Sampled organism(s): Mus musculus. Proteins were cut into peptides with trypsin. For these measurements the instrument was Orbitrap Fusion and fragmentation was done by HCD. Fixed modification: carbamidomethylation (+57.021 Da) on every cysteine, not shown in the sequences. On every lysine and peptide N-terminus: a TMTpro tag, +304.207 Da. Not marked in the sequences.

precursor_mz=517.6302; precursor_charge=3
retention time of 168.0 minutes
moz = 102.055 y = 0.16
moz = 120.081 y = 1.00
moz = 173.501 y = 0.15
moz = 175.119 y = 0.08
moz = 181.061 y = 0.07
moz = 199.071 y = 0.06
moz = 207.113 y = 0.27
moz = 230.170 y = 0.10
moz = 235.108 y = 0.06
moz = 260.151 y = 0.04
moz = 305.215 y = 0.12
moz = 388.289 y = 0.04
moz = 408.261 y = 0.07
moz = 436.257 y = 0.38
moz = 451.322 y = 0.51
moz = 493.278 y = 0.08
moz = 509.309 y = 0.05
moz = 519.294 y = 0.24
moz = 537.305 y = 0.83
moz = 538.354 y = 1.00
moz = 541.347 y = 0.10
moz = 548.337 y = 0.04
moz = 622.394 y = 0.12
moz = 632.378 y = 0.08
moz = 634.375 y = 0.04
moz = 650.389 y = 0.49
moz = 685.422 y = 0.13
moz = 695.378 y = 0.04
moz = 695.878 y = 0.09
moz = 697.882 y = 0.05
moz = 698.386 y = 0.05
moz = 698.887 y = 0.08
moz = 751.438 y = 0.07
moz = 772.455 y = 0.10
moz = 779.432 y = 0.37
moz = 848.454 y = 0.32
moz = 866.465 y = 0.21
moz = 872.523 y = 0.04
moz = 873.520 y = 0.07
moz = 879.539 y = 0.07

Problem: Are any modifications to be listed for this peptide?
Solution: No, there is none to report.

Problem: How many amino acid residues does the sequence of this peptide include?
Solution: Number of residues: 8.

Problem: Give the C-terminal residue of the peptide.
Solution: Lysine (K)

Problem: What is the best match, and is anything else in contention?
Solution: MTLESFSK - 99%

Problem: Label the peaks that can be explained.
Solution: 102.055 -> imm E; 120.081 -> imm F; 207.113 -> int. SF-CO; 235.108 -> int. SF; 305.215 -> intact tag; 408.261 -> a1; 436.257 -> b1; 451.322 -> y1; 509.309 -> a2; 519.294 -> b2-H2O; 537.305 -> b2; 538.354 -> y2; 622.394 -> a3; 632.378 -> b3-H2O; 650.389 -> b3; 685.422 -> y3; 751.438 -> a4; 772.455 -> y4; 779.432 -> b4; 848.454 -> b5-H2O; 866.465 -> b5